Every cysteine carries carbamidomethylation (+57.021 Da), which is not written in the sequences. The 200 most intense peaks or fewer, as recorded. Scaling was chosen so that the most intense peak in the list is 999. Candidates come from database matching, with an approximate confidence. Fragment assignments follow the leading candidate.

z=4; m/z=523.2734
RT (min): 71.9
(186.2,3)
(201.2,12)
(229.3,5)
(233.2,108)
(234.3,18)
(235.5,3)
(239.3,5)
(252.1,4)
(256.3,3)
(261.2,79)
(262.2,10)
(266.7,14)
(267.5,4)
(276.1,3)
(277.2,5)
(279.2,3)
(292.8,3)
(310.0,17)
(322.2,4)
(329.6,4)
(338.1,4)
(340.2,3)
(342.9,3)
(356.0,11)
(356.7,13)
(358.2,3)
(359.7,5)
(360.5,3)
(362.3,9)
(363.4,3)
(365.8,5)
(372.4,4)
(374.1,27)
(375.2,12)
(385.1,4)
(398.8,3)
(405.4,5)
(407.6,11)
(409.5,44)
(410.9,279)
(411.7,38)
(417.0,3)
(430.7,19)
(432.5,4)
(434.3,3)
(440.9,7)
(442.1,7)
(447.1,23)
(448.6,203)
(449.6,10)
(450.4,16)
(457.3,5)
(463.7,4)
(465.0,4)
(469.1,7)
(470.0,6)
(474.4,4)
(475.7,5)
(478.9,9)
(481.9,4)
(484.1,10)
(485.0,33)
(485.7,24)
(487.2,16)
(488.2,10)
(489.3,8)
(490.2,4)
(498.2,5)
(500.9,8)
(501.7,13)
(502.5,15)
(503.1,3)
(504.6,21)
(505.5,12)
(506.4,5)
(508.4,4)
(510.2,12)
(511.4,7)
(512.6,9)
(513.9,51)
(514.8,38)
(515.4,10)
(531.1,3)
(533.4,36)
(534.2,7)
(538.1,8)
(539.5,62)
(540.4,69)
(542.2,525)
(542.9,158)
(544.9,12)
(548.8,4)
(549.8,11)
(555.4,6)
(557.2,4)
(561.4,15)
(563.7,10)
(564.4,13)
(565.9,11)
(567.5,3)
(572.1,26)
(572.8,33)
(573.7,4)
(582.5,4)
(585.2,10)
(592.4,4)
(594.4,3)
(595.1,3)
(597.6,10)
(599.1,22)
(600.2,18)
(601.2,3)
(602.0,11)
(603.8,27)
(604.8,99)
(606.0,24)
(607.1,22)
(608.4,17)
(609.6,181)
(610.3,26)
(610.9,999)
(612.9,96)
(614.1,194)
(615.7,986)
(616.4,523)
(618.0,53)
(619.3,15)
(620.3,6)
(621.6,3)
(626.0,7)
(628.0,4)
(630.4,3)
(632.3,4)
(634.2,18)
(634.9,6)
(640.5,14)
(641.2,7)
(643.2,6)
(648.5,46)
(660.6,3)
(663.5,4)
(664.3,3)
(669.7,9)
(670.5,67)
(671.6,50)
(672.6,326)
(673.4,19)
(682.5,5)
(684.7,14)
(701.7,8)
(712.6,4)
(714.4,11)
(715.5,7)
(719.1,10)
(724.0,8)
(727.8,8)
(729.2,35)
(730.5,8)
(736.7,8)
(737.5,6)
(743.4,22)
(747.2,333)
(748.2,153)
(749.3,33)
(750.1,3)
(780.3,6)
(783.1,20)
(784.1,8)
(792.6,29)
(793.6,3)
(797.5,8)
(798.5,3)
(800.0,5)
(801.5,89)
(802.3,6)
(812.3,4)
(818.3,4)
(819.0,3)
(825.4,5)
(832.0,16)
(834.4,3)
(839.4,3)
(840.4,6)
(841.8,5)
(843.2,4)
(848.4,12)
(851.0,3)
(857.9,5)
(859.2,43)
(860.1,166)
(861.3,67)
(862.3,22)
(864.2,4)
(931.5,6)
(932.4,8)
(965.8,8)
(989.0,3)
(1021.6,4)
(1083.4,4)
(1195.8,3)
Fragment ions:
- 542.2: y9++
- 615.7: y10++
- 410.9: y10+++
- 672.6: y11++
- 448.6: y11+++
- 801.5: y13++
- 610.9: y15+++
- 374.1: b3
- 618.0: b5
- 747.2: b6
- 860.1: b7
- 729.2: b6-H2O
- 604.8: y15-H2O+++ or y15-NH3+++
- 748.2: b6 isotope
Suggested sequence: FIIDEELFGQTHQHELK[+6.0201]
Confidence: very high
Modifications: a heavy SILAC label on K17
Chemical formula: C89[13C]6H142N24O29
Calculated monoisotopic mass: 2089.0576 Da
Precursor mass error: +3.3 ppm
Explained intensity: 55%
Cleavages seen: 7 of 16
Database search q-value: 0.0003
Protein match: E3 ubiquitin-protein ligase NEDD4 (Nedd4, P46935)
Protein positions: 687-703
Protein's organism: Mus musculus
Neutral mass: 2089.064 Da
Residues the ladder does not order: F1-I2, G9-K17

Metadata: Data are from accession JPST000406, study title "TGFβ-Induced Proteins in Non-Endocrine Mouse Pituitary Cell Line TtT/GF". Species of origin: Mus musculus. The sample: strain: TtT/GF; material: cultured cells; silac mix: vehicle (light) and SB431542 TGFβ receptor I inhibitor (heavy); fraction: fraction 5. Proteolysis was carried out with trypsin. Acquisition instrument: LTQ Orbitrap. Expect fragment mass errors of up to 0.5 m/z.